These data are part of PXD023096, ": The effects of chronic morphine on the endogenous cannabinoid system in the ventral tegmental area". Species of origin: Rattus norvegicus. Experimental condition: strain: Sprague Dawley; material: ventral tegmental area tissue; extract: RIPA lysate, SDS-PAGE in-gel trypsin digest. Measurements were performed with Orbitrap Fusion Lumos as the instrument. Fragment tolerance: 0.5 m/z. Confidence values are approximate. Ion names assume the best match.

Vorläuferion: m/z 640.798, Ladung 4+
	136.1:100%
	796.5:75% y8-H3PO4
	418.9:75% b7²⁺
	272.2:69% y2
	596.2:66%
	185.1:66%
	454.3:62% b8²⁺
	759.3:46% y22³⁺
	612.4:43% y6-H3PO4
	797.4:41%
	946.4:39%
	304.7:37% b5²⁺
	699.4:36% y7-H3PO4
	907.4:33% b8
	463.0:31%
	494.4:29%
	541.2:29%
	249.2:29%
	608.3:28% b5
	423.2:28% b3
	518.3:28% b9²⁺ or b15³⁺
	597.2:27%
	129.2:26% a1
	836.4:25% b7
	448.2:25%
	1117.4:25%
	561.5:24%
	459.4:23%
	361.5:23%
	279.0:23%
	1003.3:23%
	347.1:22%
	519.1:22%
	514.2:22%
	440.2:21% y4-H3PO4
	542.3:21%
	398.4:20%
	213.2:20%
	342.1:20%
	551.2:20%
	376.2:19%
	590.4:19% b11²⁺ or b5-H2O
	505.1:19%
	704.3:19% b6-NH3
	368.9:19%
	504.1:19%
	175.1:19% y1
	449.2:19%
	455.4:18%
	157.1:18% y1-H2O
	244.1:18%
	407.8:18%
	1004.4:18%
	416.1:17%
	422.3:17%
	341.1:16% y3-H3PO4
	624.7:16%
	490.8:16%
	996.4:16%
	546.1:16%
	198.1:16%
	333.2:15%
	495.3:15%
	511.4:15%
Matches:
1. REHANIDAQSGSQASNPSATVS[Phospho]PR, 0.95
Modifications: phosphorylation on S22; Chemical formula: C99H163N36O42P; Intensity explained: 39%; Taxon: Rattus norvegicus; Observed mass: 2559.163 Da; Order taken from the database: R1-E2, A4-N5, I6-D7, Q9-S22